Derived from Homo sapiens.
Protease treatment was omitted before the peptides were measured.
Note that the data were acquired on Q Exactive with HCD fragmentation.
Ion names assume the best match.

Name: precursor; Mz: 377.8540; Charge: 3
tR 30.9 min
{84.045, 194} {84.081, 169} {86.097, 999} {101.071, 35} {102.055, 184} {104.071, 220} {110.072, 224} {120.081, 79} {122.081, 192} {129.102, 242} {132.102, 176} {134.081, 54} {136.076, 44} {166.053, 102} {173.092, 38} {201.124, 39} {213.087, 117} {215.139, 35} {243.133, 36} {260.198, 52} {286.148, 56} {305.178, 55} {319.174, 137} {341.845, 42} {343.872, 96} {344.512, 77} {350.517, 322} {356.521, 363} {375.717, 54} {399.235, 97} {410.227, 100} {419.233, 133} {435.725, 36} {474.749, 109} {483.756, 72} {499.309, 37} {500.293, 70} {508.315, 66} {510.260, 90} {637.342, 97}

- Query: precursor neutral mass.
  Subtract 1.00728 from the m/z and multiply the result by 3: 1130.540 Da.

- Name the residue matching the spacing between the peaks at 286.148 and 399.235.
  A difference of 113.087 is observed; it matches leucine or isoleucine (L/I), residue mass 113.084.

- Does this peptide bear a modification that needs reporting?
  Yes. Reportable: oxidation on M9.

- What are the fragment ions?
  {"166.053": "y1 +M[+15.9949]", "286.148": "b2 +RE", "399.235": "b3 +L", "637.342": "b5 +TH", "319.174": "b5++", "375.717": "b6++ +L", "419.233": "b7++ +S", "483.756": "b8++ +E", "410.227": "b7-H2O++", "474.749": "b8-H2O++", "356.521": "precursor-CH4SO+++", "201.124": "int. LS", "215.139": "int. LT", "243.133": "int. EL", "84.045": "immonium E-H2O", "86.097": "immonium L/I", "102.055": "immonium E", "110.072": "immonium H"}

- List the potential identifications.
  1. RELTHLSEM[+15.9949] [0.99]

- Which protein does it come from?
  3',5'-cyclic-AMP phosphodiesterase 4D (PDE4D, Q08499), residues 314 to 322 (not unique: other genes encoding it, 2).

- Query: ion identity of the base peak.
  m/z 86.097 represents immonium L/I, namely the immonium ion of leucine or isoleucine.

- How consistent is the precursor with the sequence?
  Calc. m/z 377.8536, error +1.0 ppm.